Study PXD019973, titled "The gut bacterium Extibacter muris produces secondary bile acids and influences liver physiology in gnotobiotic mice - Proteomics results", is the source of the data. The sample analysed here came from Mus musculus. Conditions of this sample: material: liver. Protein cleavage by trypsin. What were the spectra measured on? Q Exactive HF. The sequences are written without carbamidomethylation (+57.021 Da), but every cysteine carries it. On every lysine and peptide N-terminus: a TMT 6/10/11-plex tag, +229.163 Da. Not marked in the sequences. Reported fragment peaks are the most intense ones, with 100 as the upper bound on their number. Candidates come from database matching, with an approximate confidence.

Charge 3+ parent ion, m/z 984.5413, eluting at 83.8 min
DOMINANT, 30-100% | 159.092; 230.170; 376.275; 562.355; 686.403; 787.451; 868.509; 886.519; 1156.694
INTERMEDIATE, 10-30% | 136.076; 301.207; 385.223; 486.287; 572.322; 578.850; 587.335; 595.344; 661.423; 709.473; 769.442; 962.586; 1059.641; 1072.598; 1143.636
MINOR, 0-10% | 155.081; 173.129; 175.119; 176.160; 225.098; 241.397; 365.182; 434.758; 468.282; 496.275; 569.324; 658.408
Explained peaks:
376.275  y(1) +K
562.355  y(2) +W
661.423  y(3) +V
962.586  y(6) +STL
1059.641  y(7) +P
1156.694  y(8) +P
578.850  y(8)(2+)
301.207  b(1) +A
486.287  b(3) +GQ
587.335  b(4) +T
686.403  b(5) +V
787.451  b(6) +T
886.519  b(7) +V
1072.598  b(8) +W
1143.636  b(9) +A
468.282  b(3)-18
569.324  b(4)-18
769.442  b(6)-18
868.509  b(7)-18
658.408  a(5)
225.098  internal HS
496.275  internal PPSTL
595.344  internal PPSTLV
159.092  W immonium
230.170  whole tag
Leading candidate: AGQTVTVWAAGAGATHSPPSTLVWK
Confidence: 0.99
Molecular formula: C129[13C]8H213N33[15N]2O37 | Calculated mass: 2950.6071 Da | Error: -1.7 ppm | Source protein: Lamin-B2 (Lmnb2, P21619) | Protein's organism: Mus musculus | Residues the ladder does not order: G2-Q3, A10-S17, S20-L22